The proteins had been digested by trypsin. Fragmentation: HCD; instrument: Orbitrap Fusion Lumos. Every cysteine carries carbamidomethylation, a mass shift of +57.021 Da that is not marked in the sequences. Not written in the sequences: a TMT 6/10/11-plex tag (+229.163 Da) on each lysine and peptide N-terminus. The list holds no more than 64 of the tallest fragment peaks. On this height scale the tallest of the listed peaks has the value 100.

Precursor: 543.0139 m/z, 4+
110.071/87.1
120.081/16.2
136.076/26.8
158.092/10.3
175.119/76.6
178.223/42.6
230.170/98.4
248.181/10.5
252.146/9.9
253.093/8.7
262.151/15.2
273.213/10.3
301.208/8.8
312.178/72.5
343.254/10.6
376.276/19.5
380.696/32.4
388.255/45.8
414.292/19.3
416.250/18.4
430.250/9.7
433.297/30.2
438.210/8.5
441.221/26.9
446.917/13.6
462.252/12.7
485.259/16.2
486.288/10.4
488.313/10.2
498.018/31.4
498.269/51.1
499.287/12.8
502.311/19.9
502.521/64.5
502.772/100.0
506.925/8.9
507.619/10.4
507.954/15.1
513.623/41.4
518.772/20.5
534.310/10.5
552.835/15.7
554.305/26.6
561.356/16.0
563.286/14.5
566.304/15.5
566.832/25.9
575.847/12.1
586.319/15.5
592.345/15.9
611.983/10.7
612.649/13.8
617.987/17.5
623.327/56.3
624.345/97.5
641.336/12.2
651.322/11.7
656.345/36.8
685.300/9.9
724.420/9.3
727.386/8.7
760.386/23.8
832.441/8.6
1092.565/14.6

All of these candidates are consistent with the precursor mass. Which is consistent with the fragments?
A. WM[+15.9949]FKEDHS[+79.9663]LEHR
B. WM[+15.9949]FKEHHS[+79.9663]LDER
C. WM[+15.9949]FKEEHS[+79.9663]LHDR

The answer is WM[+15.9949]FKEDHS[+79.9663]LEHR, option A.

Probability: 0.99
Fragment matches:
110.071 → imm. H
120.081 → imm. F
158.092 → y1-NH3
175.119 → y1
230.170 → intact tag
312.178 → y2
380.696 → y6-H3PO4++
388.255 → a1
416.250 → b1
438.210 → y7-H3PO4++
441.221 → y3
499.287 → b2-CH4SO
534.310 → b4++
554.305 → y4
563.286 → b2
623.327 → y5-H3PO4
656.345 → b6++
760.386 → y6-H3PO4